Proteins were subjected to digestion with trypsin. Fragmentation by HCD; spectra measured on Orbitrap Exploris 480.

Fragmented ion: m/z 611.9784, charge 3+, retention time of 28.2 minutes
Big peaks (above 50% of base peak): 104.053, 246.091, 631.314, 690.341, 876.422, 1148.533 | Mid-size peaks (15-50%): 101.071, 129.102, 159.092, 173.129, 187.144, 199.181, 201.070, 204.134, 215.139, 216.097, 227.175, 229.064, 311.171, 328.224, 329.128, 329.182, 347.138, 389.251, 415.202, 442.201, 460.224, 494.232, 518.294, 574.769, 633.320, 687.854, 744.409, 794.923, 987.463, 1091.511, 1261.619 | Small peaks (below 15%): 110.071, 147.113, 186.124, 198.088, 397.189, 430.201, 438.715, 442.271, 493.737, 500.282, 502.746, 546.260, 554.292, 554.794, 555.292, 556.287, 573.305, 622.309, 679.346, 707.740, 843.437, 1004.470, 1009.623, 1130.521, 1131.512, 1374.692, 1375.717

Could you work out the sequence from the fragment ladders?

From precursor m/z 611.9784 and charge 3+, the neutral mass comes to 1832.913 Da.

y series, C-terminal residue first, counted from water plus a proton (19.018):
y1 147.113: +128.095 = K
y2 204.134: +57.021 = G
y4 389.251: +185.117 = possibly G + K (order not shown)
y5 518.294: +129.043 = E
y6 633.320: +115.026 = D
y7 690.341: +57.021 = G
y8 876.422: +186.081 = W
y10 1091.511: +215.089 = possibly N + T, or Q + S (order not shown)
y11 1148.533: +57.022 = G
y12 1261.619: +113.086 = L/I
y13 1374.692: +113.073 = L/I
End of the y ladder to MH+: 459.23 = an unresolved gap

b ladder from the N-terminus, baseline proton = 1.007:
b2 246.091: +245.084 = possibly M + N (order not shown)
b3 347.138: +101.047 = T
b4 460.224: +113.086 = L/I
b5 573.305: +113.081 = L/I

These steps get as far as [gap 245.084]TLLLG[gap 215.089]WGDE[gap 185.117]GK, leaving the gaps open. Any L could be I.

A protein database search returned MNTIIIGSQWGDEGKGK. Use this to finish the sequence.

245.084 = MN (calculated 245.083)
215.089 = SQ (calculated 215.091)
185.117 = GK (calculated 185.116)
Calculated mass 1832.909 Da; observed 1832.913 Da.

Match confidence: secure, 99%
Interpreted peaks: y7 690.34; immonium M 104.05; y11 1148.53; y8 876.42; b2 246.09; y12++ 631.31; immonium W 159.09; y13++ 687.85; b3 347.14; y1-H2O 129.10; int II-CO 199.18; y12 1261.62; y11++ 574.77; int TI 215.14; b3-H2O 329.13; y5 518.29; int II 227.18; y4 389.25; b2-NH3 229.06; immonium Q 101.07; int TII 328.22; int NT 216.10; y2 204.13; int TI-CO 187.14; int NTI 329.18; y10 1091.51; y9-NH3++ 494.23; y6 633.32; int NTI-H2O 311.17; b4 460.22; y15++ 794.92; y9-NH3 987.46; b5 573.31; y13 1374.69; b5-H2O 555.29; y9-H2O++ 493.74; int NT-H2O 198.09; y11-NH3 1131.51; y2-H2O 186.12; y12-H2O++ 622.31; y10++ 546.26; y11-H2O 1130.52; y16-NH3++ 843.44; y9++ 502.75; y8++ 438.72; y13-NH3++ 679.35; y5-H2O 500.28; y8-NH3++ 430.20; y1 147.11